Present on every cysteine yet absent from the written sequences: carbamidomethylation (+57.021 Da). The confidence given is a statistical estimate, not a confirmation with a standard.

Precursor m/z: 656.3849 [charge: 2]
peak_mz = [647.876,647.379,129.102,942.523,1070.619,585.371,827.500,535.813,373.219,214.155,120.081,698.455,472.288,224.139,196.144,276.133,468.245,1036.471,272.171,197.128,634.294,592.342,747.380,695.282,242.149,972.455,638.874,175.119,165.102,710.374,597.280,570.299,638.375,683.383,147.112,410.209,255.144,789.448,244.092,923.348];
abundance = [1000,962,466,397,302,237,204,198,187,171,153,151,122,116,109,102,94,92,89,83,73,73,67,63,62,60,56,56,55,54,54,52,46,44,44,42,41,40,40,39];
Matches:
1. QLKDEILVTPR [99%]
Mods: none; Theoretical neutral mass: 1310.7558 Da; Bonds covered: 9 of 10; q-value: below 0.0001; Precursor neutral mass: 1310.755 Da
Ion assignments: precursor-NH3^2+ at 647.876, precursor-H2O^2+ at 647.379, y8 at 942.523, y9 at 1070.619, y5 at 585.371, y7 at 827.500, y9^2+ at 535.813, y3 at 373.219, a2 at 214.155, y6 at 698.455, y4 at 472.288, b2-H2O at 224.139, b4-NH3 at 468.245, y2 at 272.171, b2 at 242.149, y1 at 175.119, b6-NH3 at 710.374, y2-NH3 at 255.144

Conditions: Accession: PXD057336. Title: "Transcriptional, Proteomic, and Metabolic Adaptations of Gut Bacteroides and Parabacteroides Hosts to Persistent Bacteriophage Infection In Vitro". The enzyme used for digestion was trypsin. Spectra were acquired by HCD fragmentation; the instrument was Orbitrap Exploris 480.